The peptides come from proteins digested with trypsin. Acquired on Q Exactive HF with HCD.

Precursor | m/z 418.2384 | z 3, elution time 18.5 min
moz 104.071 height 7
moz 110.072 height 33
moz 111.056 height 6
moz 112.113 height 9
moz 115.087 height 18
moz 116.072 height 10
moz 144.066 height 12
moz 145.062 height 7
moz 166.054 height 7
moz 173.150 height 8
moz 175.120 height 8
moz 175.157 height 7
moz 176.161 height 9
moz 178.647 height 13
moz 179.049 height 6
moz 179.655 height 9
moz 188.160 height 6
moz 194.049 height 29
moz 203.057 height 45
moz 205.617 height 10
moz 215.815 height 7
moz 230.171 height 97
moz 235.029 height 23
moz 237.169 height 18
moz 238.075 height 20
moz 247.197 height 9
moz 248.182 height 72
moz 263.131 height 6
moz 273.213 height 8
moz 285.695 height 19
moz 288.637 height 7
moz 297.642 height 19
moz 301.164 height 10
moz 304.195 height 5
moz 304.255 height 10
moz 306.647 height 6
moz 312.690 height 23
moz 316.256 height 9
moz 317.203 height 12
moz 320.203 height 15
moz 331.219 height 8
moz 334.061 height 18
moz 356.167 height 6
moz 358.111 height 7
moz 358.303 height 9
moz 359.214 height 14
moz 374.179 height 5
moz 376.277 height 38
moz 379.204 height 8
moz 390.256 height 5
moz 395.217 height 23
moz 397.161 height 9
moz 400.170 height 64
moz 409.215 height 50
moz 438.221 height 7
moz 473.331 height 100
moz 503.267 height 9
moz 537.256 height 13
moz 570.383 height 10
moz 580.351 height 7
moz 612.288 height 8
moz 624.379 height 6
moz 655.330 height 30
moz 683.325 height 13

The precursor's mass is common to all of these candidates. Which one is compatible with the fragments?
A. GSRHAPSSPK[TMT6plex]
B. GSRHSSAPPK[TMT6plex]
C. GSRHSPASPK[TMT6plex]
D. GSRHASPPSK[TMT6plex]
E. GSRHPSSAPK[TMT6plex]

B; GSRHSSAPPK[TMT6plex]. Matched ions (b and y): 6 for A, 12 for B, 7 for C, 4 for D and 6 for E.

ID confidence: high
Matched peaks: imm(H) at 110.072, b2 at 145.062, whole tag at 230.171, y2^2 at 237.169, b5^2 at 263.131, y3^2 at 285.695, b6-H2O^2 at 297.642, b3 at 301.164, b6^2 at 306.647, y1 at 376.277, b4 at 438.221, y2 at 473.331, y3 at 570.383, b6 at 612.288, a7 at 655.330, b7 at 683.325